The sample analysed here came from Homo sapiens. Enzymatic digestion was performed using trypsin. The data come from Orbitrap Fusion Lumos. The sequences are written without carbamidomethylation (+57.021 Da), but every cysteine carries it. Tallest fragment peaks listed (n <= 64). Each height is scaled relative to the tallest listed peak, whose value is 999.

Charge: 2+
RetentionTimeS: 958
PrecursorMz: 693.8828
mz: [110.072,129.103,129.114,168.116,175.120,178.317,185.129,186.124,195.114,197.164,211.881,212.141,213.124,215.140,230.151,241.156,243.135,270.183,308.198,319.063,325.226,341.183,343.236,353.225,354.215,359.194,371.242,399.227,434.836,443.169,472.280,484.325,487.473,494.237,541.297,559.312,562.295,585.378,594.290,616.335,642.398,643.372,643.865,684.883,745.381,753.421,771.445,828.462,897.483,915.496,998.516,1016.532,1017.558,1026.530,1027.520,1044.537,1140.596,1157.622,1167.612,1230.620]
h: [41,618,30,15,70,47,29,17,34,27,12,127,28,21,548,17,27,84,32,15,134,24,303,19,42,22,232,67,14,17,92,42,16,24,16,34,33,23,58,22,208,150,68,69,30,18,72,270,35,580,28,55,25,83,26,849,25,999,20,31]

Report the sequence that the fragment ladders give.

Precursor m/z 693.8828 at 2+ works out to 1385.751 Da neutral mass.

The y ladder begins at 19.018 (water plus a proton) and is read from the C-terminus:
y1 175.120: +156.102 = R
y3 371.242: +196.122 = a mass that would fit P + V
y4 484.325: +113.083 = L/I
y5 585.378: +101.053 = T
y6 642.398: +57.020 = G
y7 771.445: +129.047 = E
y8 828.462: +57.017 = G
y9 915.496: +87.034 = S
y10 1044.537: +129.041 = E
y11 1157.622: +113.085 = L/I
Remaining mass between the last y ion and MH+: 229.14 = a mass that would fit K + T

The b series is read from the N-terminus and starts from a proton (1.007):
b2 230.151: +229.144 = a mass that would fit K + T
b3 343.236: +113.085 = L/I
b4 472.280: +129.044 = E
b5 559.312: +87.032 = S
b6 616.335: +57.023 = G
b7 745.381: +129.046 = E
b? 1016.532: +271.151 = an unresolved gap
From the end of the b ladder to the whole peptide (MH+, less water): 352.22 = an unresolved gap

So far the sequence reads {229.144}LESGEGTL{196.122}R, with masses in place of the unread parts. L stands for leucine or isoleucine, which have the same mass.

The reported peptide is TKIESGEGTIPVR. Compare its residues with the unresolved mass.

229.144: TK, 229.143 by calculation
196.122: PV, 196.121 by calculation
Peptide mass: 1385.751 Da (calculated).

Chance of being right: 99%
Explained peaks: 129.114 is immonium R, 175.120 is y1, 212.141 is b2-H2O, 213.124 is b2-NH3, 215.140 is internal TI, 230.151 is b2, 243.135 is internal IE, 325.226 is b3-H2O, 343.236 is b3, 354.215 is y3-NH3, 371.242 is y3, 472.280 is b4, 484.325 is y4, 541.297 is b5-H2O, 559.312 is b5, 585.378 is y5, 616.335 is b6, 642.398 is y6, 684.883 is precursor-H2O^2, 745.381 is b7, 771.445 is y7, 828.462 is y8, 897.483 is y9-H2O, 915.496 is y9, 998.516 is b10-H2O, 1016.532 is b10, 1026.530 is y10-H2O, 1027.520 is y10-NH3, 1044.537 is y10, 1140.596 is y11-NH3, 1157.622 is y11